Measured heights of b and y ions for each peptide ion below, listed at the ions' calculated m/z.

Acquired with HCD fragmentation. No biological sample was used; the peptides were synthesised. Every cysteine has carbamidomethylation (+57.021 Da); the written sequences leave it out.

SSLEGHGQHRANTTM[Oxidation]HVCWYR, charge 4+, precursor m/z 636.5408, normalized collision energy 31
175.0713 <29> (b2)
175.1190 <11> (y1)
288.1554 <11> (b3)
392.1840 <11> (y5 2+)
460.7134 <14> (y6 2+)
524.2616 <14> (y3)
583.2683 <11> (y13 3+)
587.6009 <14> (b16 3+)
611.2784 <21> (b6)
644.9617 <32> (y15 3+)
673.9672 <4> (b18 3+)
684.2922 <100> (y4)
688.3267 <50> (b13 2+)
690.6479 <32> (y16 3+)
709.6551 <75> (y17 3+)
738.8505 <11> (b14 2+)
752.6693 <50> (y18 3+)
783.3607 <46> (y5)
790.3640 <32> (y19 3+)
796.3584 <7> (b8)
812.3682 <29> (b15 2+)
874.3988 <4> (y13 2+)
880.8977 <14> (b16 2+)
920.4196 <11> (y6)
930.4319 <4> (b17 2+)
966.9388 <14> (y15 2+)

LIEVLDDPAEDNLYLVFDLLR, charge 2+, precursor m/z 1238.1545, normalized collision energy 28
175.1190 <14> (y1)
227.1754 <50> (b2)
288.2030 <9> (y2)
356.2180 <100> (b3)
401.2871 <24> (y3)
455.2864 <77> (b4)
516.3140 <24> (y4)
568.3705 <19> (b5)
663.3824 <69> (y5)
683.3974 <12> (b6)
762.4509 <41> (y6)
798.4244 <27> (b7)
839.4460 <17> (y14 2+)
875.5349 <38> (y7)
895.4771 <1> (b8)
896.9594 <3> (y15 2+)
966.5142 <3> (b9)
1011.0150 <3> (y17 2+)
1038.5983 <34> (y8)
1060.5492 <4> (y18 2+)
1095.5569 <3> (b10)
1151.6823 <9> (y9)
1210.5837 <1> (b11)
1265.7252 <16> (y10)
1324.6267 <1> (b12)
1380.7522 <23> (y11)
1437.7108 <3> (b13)
1509.7948 <11> (y12)
1580.8319 <6> (y13)
1677.8846 <54> (y14)
1792.9116 <9> (y15)
1907.9385 <9> (y16)

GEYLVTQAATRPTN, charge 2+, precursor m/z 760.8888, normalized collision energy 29
133.0608 <1> (y1)
187.0713 <7> (b2)
234.1084 <3> (y2)
331.1612 <27> (y3)
350.1347 <70> (b3)
429.7250 <2> (y8 2+)
463.2187 <36> (b4)
480.2489 <3> (y9 2+)
487.2623 <18> (y4)
562.2871 <9> (b5)
588.3100 <20> (y5)
659.3471 <35> (y6)
663.3348 <5> (b6)
730.3842 <41> (y7)
791.3934 <2> (b7)
858.4428 <31> (y8)
862.4305 <4> (b8)
959.4905 <100> (y9)
1058.5588 <42> (y10)
1171.6429 <9> (y11)
1190.6165 <21> (b11)

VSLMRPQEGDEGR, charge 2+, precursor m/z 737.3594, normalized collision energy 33
175.1190 <35> (y1)
187.1077 <9> (b2)
232.1404 <52> (y2)
300.1918 <8> (b3)
361.1830 <100> (y3)
444.1963 <5> (y8 2+)
533.2314 <17> (y5)
587.3334 <24> (b5)
587.7671 <3> (y10 2+)
644.3091 <3> (y11 2+)
662.2740 <4> (y6)
687.8251 <3> (y12 2+)
812.4447 <4> (b7)
887.3854 <67> (y8)
941.4873 <16> (b8)
1113.5358 <77> (b10)
1242.5784 <26> (b11)
1299.5997 <9> (b12)

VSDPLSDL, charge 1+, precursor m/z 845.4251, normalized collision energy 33
302.1347 <26> (b3)
334.1609 <13> (y3)
399.1874 <35> (b4)
512.2715 <29> (b5)
544.2977 <100> (y5)
599.3035 <10> (b6)
714.3304 <10> (b7)

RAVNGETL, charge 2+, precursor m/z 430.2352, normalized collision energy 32
132.1019 <39> (y1)
221.1321 <1> (b4 2+)
228.1455 <4> (b2)
233.1496 <38> (y2)
249.6428 <2> (b5 2+)
327.2139 <15> (b3)
364.6879 <3> (b7 2+)
441.2568 <21> (b4)
498.2783 <43> (b5)
627.3209 <100> (b6)
728.3686 <25> (b7)

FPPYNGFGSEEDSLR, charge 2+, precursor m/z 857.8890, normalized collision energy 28
175.1190 <2> (y1)
245.1284 <18> (b2)
342.1812 <3> (b3)
375.2350 <7> (y3)
490.2620 <2> (y4)
505.2445 <3> (b4)
619.3046 <4> (y5)
676.3090 <1> (b6)
735.8284 <20> (y13 2+)
748.3472 <1> (y6)
784.3548 <100> (y14 2+)
823.3774 <2> (b7)
835.3792 <4> (y7)
892.4007 <10> (y8)
1039.4691 <5> (y9)
1096.4734 <12> (b10)
1210.5334 <10> (y11)
1373.5968 <5> (y12)
1470.6495 <39> (y13)